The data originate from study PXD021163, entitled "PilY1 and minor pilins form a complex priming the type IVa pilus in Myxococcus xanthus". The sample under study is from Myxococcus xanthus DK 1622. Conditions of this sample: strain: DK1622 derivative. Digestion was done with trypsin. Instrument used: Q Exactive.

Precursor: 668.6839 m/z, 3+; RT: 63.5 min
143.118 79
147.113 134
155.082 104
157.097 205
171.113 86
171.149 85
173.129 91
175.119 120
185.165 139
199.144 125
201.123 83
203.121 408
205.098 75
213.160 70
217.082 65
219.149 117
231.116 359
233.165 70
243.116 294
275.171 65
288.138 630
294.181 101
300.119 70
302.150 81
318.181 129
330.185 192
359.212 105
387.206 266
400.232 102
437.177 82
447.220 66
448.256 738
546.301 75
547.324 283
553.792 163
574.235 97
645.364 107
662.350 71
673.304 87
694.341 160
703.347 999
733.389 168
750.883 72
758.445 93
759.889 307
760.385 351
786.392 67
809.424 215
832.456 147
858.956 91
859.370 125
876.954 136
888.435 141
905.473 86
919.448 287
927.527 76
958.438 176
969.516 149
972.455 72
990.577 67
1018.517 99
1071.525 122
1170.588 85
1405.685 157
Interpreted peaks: VA-CO internal 143.118, y1 147.113, PG internal 155.082, b2 157.097, VA internal 171.113, VV-CO internal 171.149, VL-CO internal 185.165, VV internal 199.144, VM-CO internal 203.121, GF internal 205.098, VL internal 213.160, VM internal 231.116, b3 288.138, y2 294.181, PSD internal 300.119, PGF internal 302.150, VMV internal 330.185, a4 359.212, b4 387.206, PSDH internal 437.177, y4 448.256, y5 547.324, y10 2+ 553.792, PSDHH internal 574.235, y6 662.350, PSDHHV internal 673.304, y13-H2O 2+ 694.341, y13 2+ 703.347, y7 733.389, y14-H2O 2+ 750.883, y14 2+ 759.889, y14 2+ 13C 760.385, y15 2+ 809.424, y8 832.456, y16 2+ 858.956, y9 969.516, y13 1405.685
Suggested sequence: GVMVVLPSDHHVADVPGFK (almost certain)
Elemental formula: C91H142N24O25S | Matched intensity: 72% | Protein match: mannose-1-phosphate guanylyltransferase (MXAN_6501, Q1CY99) | Organism: Myxococcus xanthus | Observed mass: 2003.030 Da